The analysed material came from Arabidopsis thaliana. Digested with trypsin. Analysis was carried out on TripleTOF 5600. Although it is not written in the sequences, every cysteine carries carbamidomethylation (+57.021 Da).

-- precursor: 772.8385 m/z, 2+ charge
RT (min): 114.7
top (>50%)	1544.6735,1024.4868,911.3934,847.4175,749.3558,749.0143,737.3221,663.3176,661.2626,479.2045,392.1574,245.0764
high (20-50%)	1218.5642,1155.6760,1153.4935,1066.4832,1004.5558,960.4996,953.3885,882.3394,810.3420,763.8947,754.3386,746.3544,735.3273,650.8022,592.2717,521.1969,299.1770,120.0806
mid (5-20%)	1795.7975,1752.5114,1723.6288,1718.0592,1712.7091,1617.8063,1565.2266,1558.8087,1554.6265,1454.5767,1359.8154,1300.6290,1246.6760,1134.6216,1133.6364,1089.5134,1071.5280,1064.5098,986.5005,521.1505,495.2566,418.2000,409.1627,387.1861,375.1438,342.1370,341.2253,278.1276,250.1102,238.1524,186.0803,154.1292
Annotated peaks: 120.08 (Imm-F), 245.08 (b2), 375.14 (y3-NH3), 479.20 (y4), 521.20 (b4), 650.80 (y11++), 663.32 (y6), 735.33 (b6), 746.35 (y7-CH4SO), 882.34 (b7), 911.39 (y8), 953.39 (b8), 1024.49 (y9), 1066.48 (b9), 1153.49 (b10), 1544.67 (parent)
Sequences that fit:
1. DEFELTM(ox)ALSGCR, probability 0.99
Formula: C63H101N17O24S2
Calculated monoisotopic mass: 1543.6647 Da
Error: -1.4 ppm
Matched intensity: 41%
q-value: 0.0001
Order not shown by the fragments: D1-E2, F3-E4, G11-R13